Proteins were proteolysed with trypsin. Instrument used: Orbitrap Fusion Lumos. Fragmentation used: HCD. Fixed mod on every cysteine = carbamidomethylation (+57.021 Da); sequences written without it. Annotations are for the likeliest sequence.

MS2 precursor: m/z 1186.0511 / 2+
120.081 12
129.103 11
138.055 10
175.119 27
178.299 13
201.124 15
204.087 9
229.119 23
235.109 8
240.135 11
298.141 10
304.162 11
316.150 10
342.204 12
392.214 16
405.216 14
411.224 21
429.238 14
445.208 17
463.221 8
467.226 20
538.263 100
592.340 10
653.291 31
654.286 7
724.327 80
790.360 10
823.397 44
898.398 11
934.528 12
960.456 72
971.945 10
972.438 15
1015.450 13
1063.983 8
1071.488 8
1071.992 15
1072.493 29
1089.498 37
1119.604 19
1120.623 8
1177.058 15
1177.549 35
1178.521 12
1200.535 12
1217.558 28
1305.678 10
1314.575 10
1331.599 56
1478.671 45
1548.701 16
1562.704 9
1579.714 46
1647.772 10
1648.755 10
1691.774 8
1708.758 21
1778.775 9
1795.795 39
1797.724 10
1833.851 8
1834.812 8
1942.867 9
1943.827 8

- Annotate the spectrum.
    175.119 y_1
  304.162 y_2
  467.226 y_3
  538.263 y_4
  653.291 y_5
  724.327 y_6
  823.397 y_7
  960.456 y_8
  1089.498 y_9
  1217.558 y_10
  1331.599 y_11
  1478.671 y_12
  1579.714 y_13
  790.360 y_13(2+)
  1708.758 y_14
  1795.795 y_15
  898.398 y_15(2+)
  1942.867 y_16
  1015.450 y_17(2+)
  1071.992 y_18(2+)
  229.119 b_2
  342.204 b_3
  429.238 b_4
  1548.701 b_13
  1647.772 b_14
  1071.488 y_9-H2O
  1200.535 y_10-NH3
  1314.575 y_11-NH3
  1562.704 y_13-NH3
  1778.775 y_15-NH3
  411.224 b_4-H2O
  201.124 a_2
  235.109 internal-SF
  298.141 internal-DLS-H2O
  316.150 internal-DLS
  463.221 internal-DLSF
  120.081 imm(F)
  1072.493 y_18(2+) M+1

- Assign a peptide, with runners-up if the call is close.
  LDLSFSETFNQEHVADAYER
Match probability: 99%

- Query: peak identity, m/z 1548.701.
  That peak, m/z 1548.701, is b_13: the first 13 residues (LDLSFSETFNQEH), charge 1+.